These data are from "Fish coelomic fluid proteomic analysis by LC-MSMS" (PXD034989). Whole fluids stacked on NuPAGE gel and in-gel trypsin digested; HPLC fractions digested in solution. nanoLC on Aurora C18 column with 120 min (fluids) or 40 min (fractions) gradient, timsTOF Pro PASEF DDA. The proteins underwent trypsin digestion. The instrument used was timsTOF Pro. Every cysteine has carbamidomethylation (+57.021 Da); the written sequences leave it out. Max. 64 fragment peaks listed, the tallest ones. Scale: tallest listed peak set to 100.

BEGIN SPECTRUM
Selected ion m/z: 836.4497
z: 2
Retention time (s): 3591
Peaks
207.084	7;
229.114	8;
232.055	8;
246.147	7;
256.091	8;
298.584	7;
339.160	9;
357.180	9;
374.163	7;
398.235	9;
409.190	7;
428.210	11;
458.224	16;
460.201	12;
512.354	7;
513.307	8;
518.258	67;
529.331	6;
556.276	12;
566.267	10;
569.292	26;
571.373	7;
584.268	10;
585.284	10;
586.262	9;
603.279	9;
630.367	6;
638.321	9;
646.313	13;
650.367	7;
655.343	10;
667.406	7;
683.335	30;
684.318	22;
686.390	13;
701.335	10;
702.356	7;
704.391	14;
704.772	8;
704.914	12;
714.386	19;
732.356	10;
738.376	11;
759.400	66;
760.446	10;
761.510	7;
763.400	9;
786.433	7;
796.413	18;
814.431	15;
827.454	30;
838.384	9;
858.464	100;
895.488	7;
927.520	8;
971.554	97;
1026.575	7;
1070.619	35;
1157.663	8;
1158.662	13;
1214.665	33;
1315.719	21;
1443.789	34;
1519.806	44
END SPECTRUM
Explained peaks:
ion	m/z
b2+	229.114
b3-H2O+	339.160
b3+	357.180
QTGS internal	374.163
b4+	458.224
y5+	518.258
b6-H2O+	584.268
y6+	646.313
b7-H2O+	683.335
b7-NH3+	684.318
b7+	701.335
y7+	759.400
a8+	786.433
b8-H2O+	796.413
b8+	814.431
prec-H2O++	827.454
y8+	858.464
b9-H2O+	895.488
y9+	971.554
b10+	1026.575
y10+	1070.619
y11+	1157.663
y12+	1214.665
y13+	1315.719
y14+	1443.789
Top candidate: DLQTGSVLVLQGGEQK, 99%
Modifications: none | Formula: C71H122N20O26 | Monoisotopic mass: 1670.8839 Da | Mass error: +0.6 ppm | Share of listed intensity explained: 62% | Cleavages seen: 10 of 15 | Stretches of unproven order: D1-L2, G12-K16